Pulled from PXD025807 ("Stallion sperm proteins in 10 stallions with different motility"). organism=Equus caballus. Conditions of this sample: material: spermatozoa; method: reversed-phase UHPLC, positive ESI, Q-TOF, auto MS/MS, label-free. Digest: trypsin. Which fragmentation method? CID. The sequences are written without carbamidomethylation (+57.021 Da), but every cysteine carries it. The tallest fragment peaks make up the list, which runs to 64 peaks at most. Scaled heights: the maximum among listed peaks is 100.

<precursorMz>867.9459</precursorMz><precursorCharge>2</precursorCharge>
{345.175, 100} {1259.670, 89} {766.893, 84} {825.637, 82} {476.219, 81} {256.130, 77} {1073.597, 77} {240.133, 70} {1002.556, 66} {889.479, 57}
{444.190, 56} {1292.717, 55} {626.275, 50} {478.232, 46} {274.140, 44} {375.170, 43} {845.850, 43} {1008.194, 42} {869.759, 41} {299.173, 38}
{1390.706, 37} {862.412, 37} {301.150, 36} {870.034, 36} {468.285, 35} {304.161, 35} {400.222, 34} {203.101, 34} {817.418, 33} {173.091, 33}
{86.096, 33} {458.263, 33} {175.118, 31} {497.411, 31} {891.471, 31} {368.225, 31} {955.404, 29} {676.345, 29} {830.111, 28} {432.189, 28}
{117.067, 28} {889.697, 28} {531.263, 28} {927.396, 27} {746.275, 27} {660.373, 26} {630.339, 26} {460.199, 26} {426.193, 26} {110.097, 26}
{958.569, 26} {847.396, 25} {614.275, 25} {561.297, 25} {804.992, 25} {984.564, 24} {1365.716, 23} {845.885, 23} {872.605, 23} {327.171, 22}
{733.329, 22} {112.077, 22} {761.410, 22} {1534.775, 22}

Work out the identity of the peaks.
175.12 (y1 +R), 304.16 (y2 +E), 561.30 (y4 +EK), 660.37 (y5 +V), 761.41 (y6 +T), 889.48 (y7 +Q), 1002.56 (y8 +L), 1073.60 (y9 +A), 1259.67 (y10 +W), 630.34 (y10^2), 1390.71 (y11 +M), 766.89 (y13^2 +AA), 817.42 (y14^2 +T), 203.10 (b2 +TT), 274.14 (b3 +A), 345.18 (b4 +A), 476.22 (b5 +M), 733.33 (b7 +WA), 256.13 (b3-H2O), 173.09 (internal-TA), 375.17 (internal-TAAM), 460.20 (internal-AAMW), 86.10 (immonium L/I)

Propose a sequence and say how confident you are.
1. TTAAMWALQTVEKER	0.99

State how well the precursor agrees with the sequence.
theoretical_mz=867.9458; error=+0.1 ppm.